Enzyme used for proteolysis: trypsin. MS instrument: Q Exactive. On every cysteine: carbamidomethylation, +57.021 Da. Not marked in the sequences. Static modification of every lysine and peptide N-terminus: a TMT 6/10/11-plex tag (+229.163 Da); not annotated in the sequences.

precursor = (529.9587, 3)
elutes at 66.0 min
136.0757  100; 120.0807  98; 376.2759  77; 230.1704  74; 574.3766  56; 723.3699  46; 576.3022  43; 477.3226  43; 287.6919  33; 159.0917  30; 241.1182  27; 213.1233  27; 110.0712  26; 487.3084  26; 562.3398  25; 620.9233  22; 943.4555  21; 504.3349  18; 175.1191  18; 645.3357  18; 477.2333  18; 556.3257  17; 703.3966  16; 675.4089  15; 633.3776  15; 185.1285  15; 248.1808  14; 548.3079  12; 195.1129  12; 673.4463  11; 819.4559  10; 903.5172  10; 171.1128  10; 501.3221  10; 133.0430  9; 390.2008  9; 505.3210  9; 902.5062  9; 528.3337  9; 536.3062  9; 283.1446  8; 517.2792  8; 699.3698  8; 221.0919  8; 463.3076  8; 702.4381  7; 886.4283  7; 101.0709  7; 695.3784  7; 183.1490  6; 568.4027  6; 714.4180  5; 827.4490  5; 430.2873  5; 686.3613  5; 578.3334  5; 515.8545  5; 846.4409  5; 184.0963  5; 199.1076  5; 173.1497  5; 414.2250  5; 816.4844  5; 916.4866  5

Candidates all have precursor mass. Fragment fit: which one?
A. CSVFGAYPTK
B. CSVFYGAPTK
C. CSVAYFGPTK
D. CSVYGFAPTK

Best fit: B
The b and y ion matches total 9 for A, 12 for B, 8 for C and 9 for D.

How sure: very high, 99%
Peaks accounted for: 120.08 = imm(F), 133.04 = imm(C(cam)), 136.08 = imm(Y), 171.11 = int. PT-CO, 199.11 = int. PT, 221.09 = int. YG, 230.17 = intact tag, 287.69 = y3++, 376.28 = y1+, 390.20 = b1+, 477.23 = b2+, 477.32 = y2+, 548.31 = a3+, 556.33 = y8++, 574.38 = y3+, 576.30 = b3+, 695.38 = a4+, 702.44 = y5+, 723.37 = b4+, 886.43 = b5+, 943.46 = b6+